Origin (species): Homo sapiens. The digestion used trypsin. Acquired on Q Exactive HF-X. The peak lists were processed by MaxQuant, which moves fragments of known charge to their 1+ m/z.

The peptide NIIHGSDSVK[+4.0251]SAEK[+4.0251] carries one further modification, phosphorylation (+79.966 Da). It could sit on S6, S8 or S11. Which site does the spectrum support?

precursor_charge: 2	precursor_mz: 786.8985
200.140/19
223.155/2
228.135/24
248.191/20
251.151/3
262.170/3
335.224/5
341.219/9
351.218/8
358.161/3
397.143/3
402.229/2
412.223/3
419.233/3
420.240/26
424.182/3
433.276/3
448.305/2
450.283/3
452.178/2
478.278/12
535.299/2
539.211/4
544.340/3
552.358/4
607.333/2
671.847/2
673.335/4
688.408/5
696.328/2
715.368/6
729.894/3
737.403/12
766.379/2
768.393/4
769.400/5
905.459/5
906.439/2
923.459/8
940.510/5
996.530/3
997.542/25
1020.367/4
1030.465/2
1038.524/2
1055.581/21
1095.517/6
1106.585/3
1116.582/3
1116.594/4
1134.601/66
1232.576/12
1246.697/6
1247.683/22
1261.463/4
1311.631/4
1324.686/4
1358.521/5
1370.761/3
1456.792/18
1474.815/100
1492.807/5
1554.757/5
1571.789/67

Compatible with b_9 at 923.459 and b_10 at 1055.581: S11. Not compatible: S8. Judged by b_9 at 923.459 and b_10 at 1055.581, the fit is to S11 and not to S6. The site of modification is S11; the peptide is NIIHGSDSVK[+4.0251]S[+79.9663]AEK[+4.0251].

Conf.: secure
Interpreted peaks:
351.22 → y_3
1095.52 → y_10
1232.58 → y_11
673.34 → y_12 2+
228.14 → b_2
341.22 → b_3
478.28 → b_4
535.30 → b_5
923.46 → b_9
1055.58 → b_10
262.17 → y_2-H2O
420.24 → y_4-H3PO4
552.36 → y_5-H3PO4
997.54 → y_10-H3PO4
1134.60 → y_11-H3PO4
1247.68 → y_12-H3PO4
906.44 → b_9-NH3
1324.69 → b_13-H3PO4
200.14 → a_2
450.28 → a_4
223.16 → internal IH-CO
251.15 → internal IH